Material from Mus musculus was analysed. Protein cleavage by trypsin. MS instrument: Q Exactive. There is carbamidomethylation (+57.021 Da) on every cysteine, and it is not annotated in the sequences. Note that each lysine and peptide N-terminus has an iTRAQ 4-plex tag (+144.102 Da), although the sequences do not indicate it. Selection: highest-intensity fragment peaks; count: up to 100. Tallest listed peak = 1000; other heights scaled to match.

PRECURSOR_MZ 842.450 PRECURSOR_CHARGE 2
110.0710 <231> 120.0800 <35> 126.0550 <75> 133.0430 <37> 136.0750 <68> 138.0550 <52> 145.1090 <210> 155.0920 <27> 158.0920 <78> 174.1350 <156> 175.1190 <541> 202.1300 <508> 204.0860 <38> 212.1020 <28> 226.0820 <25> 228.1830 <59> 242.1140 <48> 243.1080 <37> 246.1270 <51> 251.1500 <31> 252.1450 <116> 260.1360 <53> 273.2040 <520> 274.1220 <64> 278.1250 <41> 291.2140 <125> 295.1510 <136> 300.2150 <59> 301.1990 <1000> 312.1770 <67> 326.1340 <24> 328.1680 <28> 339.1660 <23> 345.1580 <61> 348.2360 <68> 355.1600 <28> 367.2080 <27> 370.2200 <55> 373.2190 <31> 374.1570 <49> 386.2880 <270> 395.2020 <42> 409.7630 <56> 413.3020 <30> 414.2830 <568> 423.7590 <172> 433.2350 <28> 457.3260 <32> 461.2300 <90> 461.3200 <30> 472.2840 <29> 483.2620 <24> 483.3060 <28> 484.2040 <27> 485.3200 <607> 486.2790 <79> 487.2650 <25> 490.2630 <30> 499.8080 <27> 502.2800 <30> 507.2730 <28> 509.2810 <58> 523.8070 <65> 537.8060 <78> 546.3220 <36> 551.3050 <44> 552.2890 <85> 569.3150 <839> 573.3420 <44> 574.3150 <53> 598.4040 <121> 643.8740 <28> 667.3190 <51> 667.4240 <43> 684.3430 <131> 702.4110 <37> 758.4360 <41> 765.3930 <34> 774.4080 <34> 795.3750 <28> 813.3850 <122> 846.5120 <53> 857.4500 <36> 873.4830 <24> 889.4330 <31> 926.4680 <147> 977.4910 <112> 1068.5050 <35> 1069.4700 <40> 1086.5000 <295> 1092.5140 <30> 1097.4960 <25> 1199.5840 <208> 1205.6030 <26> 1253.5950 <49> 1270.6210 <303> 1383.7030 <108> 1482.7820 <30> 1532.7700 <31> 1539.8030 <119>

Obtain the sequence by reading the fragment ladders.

Taking the precursor at m/z 842.450 with its charge of 2+, we get a neutral mass of 1682.885 Da.

Here is the y series, read from the C-terminus and starting from water plus a proton (19.018):
y1 175.1190: +156.1012 = R
y2 312.1770: +137.0580 = H
y ion 569.3150: +257.1380 = a mass that would fit R + T
y ion 684.3430: +115.0280 = D
y ion 813.3850: +129.0420 = E
y ion 926.4680: +113.0830 = L/I
y ion 1086.5000: +160.0320 = C(+57.02)
y ion 1199.5840: +113.0840 = L/I
y ion 1270.6210: +71.0370 = A
y ion 1383.7030: +113.0820 = L/I
y ion 1482.7820: +99.0790 = V
From the last y ion to the whole peptide (MH+): 201.11 = G with the terminal +144.10

b ions read from the N-terminal end; the starting point is a proton (1.007):
b1 202.1300: +201.1227 = G with the terminal +144.10
b2 301.1990: +99.0690 = V
b3 414.2830: +113.0840 = L/I
b4 485.3200: +71.0370 = A
b5 598.4040: +113.0840 = L/I
b6 758.4360: +160.0320 = C(+57.02)

From these steps alone: GVLALCLED<257.1380>HR. Read L as L or I.

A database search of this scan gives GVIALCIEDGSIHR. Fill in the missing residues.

The gap of 257.1380 is GSI, calculated 257.138.
Whole peptide: calculated 1682.890 Da, measured 1682.885.

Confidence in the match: 0.99
Assignments: y1 at 175.1190, y2 at 312.1770, y5 at 569.3150, y6 at 684.3430, y7 at 813.3850, y8 at 926.4680, y9 at 1086.5000, y10 at 1199.5840, y11 at 1270.6210, y12 at 1383.7030, y13 at 1482.7820, b1 at 202.1300, b2 at 301.1990, b3 at 414.2830, b4 at 485.3200, b5 at 598.4040, b6 at 758.4360, y1-NH3 at 158.0920, y2-NH3 at 295.1510, y5-H2O at 551.3050, y5-NH3 at 552.2890, y6-NH3 at 667.3190, y7-H2O at 795.3750, y9-NH3 at 1069.4700, y11-NH3 at 1253.5950, a1 at 174.1350, a2 at 273.2040, a3 at 386.2880, a4 at 457.3260, internal LC-CO at 246.1270, internal IH at 251.1500, internal LC at 274.1220, internal ALC at 345.1580, internal GSIH at 395.2020, immonium H at 110.0710, immonium C(cam) at 133.0430, cleaved tag at 145.1090